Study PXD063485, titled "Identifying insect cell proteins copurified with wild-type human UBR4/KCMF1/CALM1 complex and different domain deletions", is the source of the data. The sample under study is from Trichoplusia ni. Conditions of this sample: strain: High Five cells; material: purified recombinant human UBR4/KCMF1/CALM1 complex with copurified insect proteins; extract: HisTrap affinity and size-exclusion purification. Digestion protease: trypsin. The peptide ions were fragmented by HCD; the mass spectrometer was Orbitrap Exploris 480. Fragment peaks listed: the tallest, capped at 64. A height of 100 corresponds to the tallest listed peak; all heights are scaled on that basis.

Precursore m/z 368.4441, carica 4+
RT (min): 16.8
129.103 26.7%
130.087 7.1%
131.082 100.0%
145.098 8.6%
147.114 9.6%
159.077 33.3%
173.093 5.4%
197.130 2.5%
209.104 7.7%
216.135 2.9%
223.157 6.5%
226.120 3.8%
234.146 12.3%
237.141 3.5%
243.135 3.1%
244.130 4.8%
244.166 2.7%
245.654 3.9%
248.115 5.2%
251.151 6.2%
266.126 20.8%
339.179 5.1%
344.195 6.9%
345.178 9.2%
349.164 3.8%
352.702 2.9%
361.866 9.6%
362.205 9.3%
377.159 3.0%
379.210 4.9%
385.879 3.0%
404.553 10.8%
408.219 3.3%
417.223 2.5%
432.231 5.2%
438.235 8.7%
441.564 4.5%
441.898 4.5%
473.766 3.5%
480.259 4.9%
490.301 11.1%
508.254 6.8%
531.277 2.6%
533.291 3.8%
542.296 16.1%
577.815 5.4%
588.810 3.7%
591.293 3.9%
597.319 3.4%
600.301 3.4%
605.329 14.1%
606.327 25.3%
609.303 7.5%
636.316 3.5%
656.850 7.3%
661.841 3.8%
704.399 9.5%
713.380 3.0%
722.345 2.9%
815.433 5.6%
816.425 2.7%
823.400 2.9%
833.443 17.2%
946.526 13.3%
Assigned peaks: y1 +K at 147.11 | y2 +S at 234.15 | y3 +Q at 362.21 | y4 +K at 490.30 | y4^2 at 245.65 | y5 +D at 605.33 | y6 +V at 704.40 | y6^2 at 352.70 | y7 +E at 833.44 | y7^2 at 417.22 | y8 +I at 946.53 | y8^2 at 473.77 | y9^2 +H at 542.30 | y9^3 at 361.87 | y10^2 +A at 577.82 | y11^2 +G at 606.33 | y11^3 at 404.55 | y12^2 +T at 656.85 | y12^3 at 438.24 | b2 +SA at 159.08 | y1-H2O at 129.10 | y1-NH3 at 130.09 | y2-H2O at 216.14 | y3-H2O at 344.20 | y3-NH3 at 345.18 | y3-NH3^2 at 173.09 | y4-NH3^2 at 237.14 | y7-H2O at 815.43 | y7-H2O^2 at 408.22 | y9-H2O^2 at 533.29 | y11-H2O^2 at 597.32 | a2 at 131.08 | AH internal at 209.10 | HI-CO internal at 223.16 | IE internal at 243.14 | DK internal at 244.13 | HI internal at 251.15 | GAH internal at 266.13 | GAHI internal at 379.21
First choice: SATGAHIEVDKQSK [99%]
Mods: none
Formula: C61H103N19O23
Precursor error: -0.1 ppm
Share of listed intensity explained: 82%
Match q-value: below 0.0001
From protein: Ankyrin repeat domain-containing protein 17 isoform X1 (LOC113496677, A0A7E5VUF2)
Location: 1936-1949
Neutral mass: 1469.747 Da
Residues the ladder does not order: S1-A2